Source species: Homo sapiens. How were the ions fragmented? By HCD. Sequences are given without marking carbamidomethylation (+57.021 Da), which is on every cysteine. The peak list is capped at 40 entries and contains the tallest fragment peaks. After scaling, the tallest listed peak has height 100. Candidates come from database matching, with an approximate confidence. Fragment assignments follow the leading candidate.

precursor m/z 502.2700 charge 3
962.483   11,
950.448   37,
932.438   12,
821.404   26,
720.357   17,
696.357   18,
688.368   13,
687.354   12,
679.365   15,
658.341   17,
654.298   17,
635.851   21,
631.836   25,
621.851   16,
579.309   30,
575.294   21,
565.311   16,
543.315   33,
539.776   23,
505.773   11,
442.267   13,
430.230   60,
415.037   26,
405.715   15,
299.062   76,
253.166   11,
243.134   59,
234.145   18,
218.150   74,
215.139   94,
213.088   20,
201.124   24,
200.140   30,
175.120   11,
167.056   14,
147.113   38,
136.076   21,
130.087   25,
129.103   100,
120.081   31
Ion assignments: y1 +K 147.113 | y2 +A 218.150 | y4 +PD 430.230 | y5 +L 543.315 | y6 +D 658.341 | y7 +Y 821.404 | y8 +E 950.448 | y9²⁺ +K 539.776 | y10²⁺ +A 575.294 | y11²⁺ +I 631.836 | y12²⁺ +E 696.357 | b2 +LE 243.134 | b8 962.483 | y1-H2O 129.103 | y1-NH3 130.087 | y2-H2O 200.140 | y2-NH3 201.124 | y8-H2O 932.438 | y12-H2O²⁺ 687.354 | a2 215.139 | int. PD 213.088 | int. EIAK 442.267 | immonium Y 136.076
Best hit: LEIAKEYDLPDAK
Est. probability: 0.99
PTMs: none
Molecular formula: C68H109N15O23
Matched intensity: 69%
Backbone bonds with an ion: 11 of 12
Source protein: Outer dynein arm-docking complex subunit 4 (ODAD4, Q96NG3)
Taxon: Homo sapiens
Neutral mass: 1503.788 Da